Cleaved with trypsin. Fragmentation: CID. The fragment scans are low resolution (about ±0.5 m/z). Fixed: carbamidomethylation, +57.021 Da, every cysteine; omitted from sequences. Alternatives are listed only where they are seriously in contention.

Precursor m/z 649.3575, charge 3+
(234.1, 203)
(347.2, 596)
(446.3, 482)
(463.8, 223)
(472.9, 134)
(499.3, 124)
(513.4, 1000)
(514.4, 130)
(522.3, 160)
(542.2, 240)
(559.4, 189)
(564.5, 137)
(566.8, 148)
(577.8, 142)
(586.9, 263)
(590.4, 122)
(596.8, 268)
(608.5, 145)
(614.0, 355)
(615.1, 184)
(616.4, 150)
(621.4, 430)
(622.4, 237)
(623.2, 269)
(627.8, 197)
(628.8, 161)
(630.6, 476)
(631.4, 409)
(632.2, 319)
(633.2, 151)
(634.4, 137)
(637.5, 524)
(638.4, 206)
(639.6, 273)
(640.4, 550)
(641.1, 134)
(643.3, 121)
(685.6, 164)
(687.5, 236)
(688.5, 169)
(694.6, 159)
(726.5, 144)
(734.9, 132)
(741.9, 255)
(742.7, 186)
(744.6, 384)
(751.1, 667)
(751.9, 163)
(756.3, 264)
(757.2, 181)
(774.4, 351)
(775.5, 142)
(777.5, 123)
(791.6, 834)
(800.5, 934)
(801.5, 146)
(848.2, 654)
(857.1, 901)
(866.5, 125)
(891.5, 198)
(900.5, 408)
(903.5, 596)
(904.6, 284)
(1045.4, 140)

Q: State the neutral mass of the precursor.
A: 1945.051 Da, found by subtracting 1.00728 from the m/z and multiplying the difference by 3.

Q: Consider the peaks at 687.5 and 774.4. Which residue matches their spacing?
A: It works out to 86.9, which fits serine (S) (residue mass 87.0).

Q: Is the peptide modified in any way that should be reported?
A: None to report.

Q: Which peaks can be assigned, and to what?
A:
234.1: y2 +SK
347.2: y3 +L
446.3: y4 +V
559.4: y5 +L
687.5: y6 +Q
774.4: y7 +S
903.5: y8 +E
744.6: y14++
472.9: b9++
522.3: b10++ +V
586.9: b11++ +E
630.6: b12++ +S
694.6: b13++ +Q
751.1: b14++ +L
800.5: b15++ +V
857.1: b16++ +L
900.5: b17++ +S
513.4: b10-H2O++
577.8: b11-H2O++
621.4: b12-H2O++
791.6: b15-H2O++
775.5: y7 isotope
904.6: y8 isotope

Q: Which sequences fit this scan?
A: SHFSSLLATVESQLVLSK
Assignment confidence: high, 99%

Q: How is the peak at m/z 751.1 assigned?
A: m/z 751.1 represents b14++, namely the first 14 residues (SHFSSLLATVESQL), charge 2+.

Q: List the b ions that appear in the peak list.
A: b9, b10, b11, b12, b13, b14, b15, b16 and b17.